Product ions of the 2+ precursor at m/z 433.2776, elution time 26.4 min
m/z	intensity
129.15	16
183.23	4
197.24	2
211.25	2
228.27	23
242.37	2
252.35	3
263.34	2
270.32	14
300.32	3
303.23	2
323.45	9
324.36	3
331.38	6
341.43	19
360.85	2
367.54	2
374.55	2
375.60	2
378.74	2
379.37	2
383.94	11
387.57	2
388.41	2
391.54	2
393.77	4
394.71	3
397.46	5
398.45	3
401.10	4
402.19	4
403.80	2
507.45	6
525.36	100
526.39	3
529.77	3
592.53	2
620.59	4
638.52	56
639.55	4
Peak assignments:
- 331.38: y3
- 525.36: y5
- 638.52: y6
- 383.94: y7^2
- 228.27: b2
- 341.43: b3
- 129.15: y1-H2O
- 211.25: b2-NH3
- 323.45: b3-H2O
- 526.39: y5 M+1
- 639.55: y6 M+1
Possible identities:
  VKLPPPSK 0.98
Molecular formula: C41H72N10O10; Mass error: -3.0 ppm; Intensity explained: 73%; Protein: Protein lingerer (lig, Q86S05); Protein positions: 571-578; Measured neutral mass: 864.541 Da

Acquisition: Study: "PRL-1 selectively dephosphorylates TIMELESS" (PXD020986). Species of origin: Drosophila melanogaster. The sample: strain: S2; material: cells, immunoprecipitated gel band. Peptides were generated by digestion with trypsin. Measured on LTQ Orbitrap Elite (CID). Fragment masses are of low resolution, good to about 0.5 m/z.